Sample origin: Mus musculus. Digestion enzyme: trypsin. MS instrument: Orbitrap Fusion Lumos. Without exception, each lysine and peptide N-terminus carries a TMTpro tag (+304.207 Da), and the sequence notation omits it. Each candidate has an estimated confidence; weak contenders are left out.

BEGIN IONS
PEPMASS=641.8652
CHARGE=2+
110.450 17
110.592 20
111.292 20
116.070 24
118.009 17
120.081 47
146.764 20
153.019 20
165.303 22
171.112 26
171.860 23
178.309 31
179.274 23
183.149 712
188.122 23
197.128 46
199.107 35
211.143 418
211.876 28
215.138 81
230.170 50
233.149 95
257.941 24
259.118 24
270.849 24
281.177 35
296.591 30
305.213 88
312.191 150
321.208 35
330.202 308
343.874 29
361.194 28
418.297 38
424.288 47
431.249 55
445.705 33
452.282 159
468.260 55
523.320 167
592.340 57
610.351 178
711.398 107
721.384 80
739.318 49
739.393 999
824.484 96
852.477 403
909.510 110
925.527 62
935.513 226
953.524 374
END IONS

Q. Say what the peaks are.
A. {"233.149": "y2", "330.202": "y3", "431.249": "y4", "452.282": "b1", "523.320": "b2", "610.351": "b3", "739.393": "b4", "852.477": "b5", "953.524": "b6", "215.138": "y2-18", "312.191": "y3-18", "592.340": "b3-18", "721.384": "b4-18", "935.513": "b6-18", "424.288": "a1", "711.398": "a4", "824.484": "a5", "925.527": "a6", "171.112": "int TP-28", "183.149": "int PI-28", "199.107": "int TP", "211.143": "int PI", "120.081": "F immonium", "305.213": "whole tag"}

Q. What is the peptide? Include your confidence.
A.
#1 FASEITPIT (prob. 0.99)

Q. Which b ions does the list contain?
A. b1, b2, b3, b4, b5 and b6.

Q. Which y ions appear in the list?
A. y2, y3 and y4.